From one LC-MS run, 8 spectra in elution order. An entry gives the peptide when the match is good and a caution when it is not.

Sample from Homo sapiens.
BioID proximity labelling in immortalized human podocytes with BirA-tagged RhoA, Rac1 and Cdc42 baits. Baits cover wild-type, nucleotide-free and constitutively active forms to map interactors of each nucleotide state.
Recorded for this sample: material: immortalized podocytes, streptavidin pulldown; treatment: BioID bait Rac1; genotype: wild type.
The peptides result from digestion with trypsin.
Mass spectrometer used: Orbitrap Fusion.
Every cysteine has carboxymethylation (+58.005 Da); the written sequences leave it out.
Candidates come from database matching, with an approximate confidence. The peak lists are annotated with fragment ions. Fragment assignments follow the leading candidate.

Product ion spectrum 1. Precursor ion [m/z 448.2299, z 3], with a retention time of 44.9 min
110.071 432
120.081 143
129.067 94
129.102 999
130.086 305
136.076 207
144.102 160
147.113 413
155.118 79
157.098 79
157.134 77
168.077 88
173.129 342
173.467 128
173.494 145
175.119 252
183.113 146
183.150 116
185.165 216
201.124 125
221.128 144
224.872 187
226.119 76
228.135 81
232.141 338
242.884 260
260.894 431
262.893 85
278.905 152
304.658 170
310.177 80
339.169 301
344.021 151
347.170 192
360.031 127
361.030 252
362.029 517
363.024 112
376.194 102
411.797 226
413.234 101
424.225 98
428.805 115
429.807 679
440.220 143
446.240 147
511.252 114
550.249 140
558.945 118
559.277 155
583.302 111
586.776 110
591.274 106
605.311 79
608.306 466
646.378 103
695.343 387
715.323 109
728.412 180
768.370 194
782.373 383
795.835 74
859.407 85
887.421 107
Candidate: no reliable match
Neutral mass: 1341.668 Da

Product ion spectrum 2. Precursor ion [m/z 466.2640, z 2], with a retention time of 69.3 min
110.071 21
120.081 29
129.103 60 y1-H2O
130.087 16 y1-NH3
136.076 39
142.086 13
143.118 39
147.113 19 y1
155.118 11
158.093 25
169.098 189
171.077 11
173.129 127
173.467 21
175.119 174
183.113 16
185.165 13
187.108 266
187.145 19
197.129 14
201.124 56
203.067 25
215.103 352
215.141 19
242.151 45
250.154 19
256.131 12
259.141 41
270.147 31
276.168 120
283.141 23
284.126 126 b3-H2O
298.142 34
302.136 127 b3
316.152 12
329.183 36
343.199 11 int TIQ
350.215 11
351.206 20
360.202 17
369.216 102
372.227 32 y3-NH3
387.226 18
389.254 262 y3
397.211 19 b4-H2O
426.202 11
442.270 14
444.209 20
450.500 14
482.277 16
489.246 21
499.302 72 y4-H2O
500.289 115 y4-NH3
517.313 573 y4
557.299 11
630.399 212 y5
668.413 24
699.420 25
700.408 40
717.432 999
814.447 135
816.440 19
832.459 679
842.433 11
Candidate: AETIQKNK
Reliability: favoured, 70%
Alternatives: none found
Neutral mass: 930.513 Da

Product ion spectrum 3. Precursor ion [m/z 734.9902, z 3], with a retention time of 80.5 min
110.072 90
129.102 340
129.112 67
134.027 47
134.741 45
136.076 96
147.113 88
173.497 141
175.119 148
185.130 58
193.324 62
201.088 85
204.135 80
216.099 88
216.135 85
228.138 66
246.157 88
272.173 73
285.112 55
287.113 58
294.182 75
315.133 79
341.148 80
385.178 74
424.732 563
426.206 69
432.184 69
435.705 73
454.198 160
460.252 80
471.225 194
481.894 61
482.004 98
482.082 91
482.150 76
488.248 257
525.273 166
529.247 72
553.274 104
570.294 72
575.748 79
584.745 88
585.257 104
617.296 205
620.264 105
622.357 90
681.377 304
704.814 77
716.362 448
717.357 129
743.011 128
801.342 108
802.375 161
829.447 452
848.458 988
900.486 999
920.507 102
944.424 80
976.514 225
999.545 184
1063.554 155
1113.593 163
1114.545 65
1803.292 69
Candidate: no confident match
Neutral mass: 2201.949 Da

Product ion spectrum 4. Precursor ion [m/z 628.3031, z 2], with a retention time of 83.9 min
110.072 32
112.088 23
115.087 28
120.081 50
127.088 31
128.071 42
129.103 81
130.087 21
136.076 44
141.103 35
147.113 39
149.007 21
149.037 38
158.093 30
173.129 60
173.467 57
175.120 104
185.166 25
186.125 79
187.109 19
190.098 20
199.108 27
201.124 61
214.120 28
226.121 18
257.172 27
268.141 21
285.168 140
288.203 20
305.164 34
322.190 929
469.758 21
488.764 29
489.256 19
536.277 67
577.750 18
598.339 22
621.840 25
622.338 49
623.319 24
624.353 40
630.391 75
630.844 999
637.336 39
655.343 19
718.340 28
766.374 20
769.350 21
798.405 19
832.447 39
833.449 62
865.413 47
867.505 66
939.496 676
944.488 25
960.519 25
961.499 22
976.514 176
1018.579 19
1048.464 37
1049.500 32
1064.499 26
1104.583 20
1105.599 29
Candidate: no reliable match
Neutral mass: 1254.592 Da

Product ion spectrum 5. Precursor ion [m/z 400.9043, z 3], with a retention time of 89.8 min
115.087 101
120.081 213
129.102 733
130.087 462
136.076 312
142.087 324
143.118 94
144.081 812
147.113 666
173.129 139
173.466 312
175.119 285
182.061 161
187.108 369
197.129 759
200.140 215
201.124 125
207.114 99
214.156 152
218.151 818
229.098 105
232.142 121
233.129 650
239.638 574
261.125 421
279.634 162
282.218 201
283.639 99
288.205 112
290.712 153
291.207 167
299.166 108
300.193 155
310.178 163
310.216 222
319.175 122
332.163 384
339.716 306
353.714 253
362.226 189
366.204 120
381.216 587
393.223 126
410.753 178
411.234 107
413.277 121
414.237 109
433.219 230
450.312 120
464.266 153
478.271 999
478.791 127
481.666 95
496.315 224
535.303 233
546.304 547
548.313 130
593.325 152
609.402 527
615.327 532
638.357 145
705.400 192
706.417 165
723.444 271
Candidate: unidentified
Neutral mass: 1199.691 Da

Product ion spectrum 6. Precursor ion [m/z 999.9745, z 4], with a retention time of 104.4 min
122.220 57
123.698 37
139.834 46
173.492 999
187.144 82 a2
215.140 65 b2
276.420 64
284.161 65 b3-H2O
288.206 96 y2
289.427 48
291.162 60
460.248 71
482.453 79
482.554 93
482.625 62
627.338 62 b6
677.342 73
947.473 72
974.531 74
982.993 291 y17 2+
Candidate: TLSVEPSQQLDTASTEETDPETSQPEPNRPSELDLR
Reliability: uncertain, 60%
Alternatives: none found
Neutral mass: 3995.869 Da

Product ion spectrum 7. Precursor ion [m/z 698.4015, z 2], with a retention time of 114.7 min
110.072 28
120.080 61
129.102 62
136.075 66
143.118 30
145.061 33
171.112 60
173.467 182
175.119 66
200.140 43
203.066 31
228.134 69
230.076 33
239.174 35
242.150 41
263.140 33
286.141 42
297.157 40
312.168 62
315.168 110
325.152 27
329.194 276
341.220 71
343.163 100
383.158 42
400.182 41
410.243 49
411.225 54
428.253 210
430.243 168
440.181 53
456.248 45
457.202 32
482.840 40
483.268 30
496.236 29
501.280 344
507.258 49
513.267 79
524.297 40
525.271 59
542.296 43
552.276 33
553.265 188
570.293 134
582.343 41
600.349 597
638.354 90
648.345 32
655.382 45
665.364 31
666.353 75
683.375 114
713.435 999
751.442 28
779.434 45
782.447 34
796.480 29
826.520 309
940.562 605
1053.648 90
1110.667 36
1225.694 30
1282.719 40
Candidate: no peptide assigned
Neutral mass: 1394.788 Da

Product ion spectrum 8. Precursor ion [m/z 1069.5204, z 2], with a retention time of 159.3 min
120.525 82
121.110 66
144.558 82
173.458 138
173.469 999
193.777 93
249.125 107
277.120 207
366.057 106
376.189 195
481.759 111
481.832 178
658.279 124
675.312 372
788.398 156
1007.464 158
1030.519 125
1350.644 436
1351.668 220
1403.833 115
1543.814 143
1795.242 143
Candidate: not identified
Neutral mass: 2137.026 Da